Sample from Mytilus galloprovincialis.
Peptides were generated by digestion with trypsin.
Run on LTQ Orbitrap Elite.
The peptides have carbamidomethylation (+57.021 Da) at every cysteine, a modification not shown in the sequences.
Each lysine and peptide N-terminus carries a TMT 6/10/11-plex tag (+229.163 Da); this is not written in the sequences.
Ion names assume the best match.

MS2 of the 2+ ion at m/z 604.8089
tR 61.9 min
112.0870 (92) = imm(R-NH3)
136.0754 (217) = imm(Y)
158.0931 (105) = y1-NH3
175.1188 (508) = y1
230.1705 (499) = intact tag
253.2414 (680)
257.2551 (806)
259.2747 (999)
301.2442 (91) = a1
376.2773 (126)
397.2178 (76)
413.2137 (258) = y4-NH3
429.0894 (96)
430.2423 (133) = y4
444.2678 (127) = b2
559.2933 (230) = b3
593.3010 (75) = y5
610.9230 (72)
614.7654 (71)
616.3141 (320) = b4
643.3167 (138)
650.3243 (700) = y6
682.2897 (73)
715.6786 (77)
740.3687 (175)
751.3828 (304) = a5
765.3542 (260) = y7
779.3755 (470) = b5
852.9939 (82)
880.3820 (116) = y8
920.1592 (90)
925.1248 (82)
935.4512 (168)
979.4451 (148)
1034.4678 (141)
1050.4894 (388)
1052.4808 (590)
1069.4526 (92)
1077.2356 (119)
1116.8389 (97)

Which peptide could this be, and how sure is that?
- VDDGYPSAR: confident

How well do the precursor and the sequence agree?
The theoretical m/z is 604.8091, which gives an error of -0.3 ppm.